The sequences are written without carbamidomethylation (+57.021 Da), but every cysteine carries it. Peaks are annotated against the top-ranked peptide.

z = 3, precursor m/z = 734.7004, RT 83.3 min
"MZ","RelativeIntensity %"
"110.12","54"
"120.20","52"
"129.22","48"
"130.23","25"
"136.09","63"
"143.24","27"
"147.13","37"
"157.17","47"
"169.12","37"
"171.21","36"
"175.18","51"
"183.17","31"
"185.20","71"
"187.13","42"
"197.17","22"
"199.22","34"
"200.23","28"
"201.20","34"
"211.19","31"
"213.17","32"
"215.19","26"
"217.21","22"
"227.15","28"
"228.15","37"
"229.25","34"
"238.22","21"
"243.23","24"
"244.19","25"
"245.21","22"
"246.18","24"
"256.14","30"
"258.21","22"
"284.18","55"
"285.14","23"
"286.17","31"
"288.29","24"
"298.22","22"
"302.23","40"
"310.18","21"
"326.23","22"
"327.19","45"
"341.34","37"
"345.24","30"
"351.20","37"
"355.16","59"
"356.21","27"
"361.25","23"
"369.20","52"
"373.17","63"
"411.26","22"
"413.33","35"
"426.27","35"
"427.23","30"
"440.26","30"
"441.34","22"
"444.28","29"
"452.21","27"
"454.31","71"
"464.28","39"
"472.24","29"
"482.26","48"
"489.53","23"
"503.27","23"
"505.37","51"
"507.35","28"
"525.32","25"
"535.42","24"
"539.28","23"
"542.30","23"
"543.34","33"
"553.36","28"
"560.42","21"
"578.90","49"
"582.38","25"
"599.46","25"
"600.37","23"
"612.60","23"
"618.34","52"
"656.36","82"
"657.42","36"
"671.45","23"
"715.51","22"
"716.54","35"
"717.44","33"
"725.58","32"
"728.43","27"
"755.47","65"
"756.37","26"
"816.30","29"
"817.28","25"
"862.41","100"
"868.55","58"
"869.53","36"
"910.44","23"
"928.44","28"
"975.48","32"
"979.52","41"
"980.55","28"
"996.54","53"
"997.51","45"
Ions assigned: 175.18 [y1], 246.18 [y2], 345.24 [y3], 505.37 [y4], 618.34 [y5], 862.41 [y7], 975.48 [y8], 213.17 [b2], 928.44 [b9], 578.90 [b11^2+], 157.17 [y1-H2O], 228.15 [y2-H2O], 327.19 [y3-H2O], 910.44 [b9-H2O], 185.20 [a2], 110.12 [immonium H], 120.20 [immonium F]
Best hit: IVGHFETSGLDALEDICVAR (near certain)
Precursor error: +0.3 ppm; Cleavages seen: 10 of 19; Measured neutral mass: 2201.079 Da; Residues whose order the peaks leave open: I1-V2, G3-G9, L10-D11, E14-D15

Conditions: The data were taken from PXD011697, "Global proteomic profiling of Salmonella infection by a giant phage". Sample origin: Salmonella phage SPN3US. The sample: material: cells; medium: M9CA medium with glucose. Proteins were subjected to digestion with trypsin. The spectra were recorded on Orbitrap Fusion Lumos. MS2 resolution: low (0.5 m/z tolerance).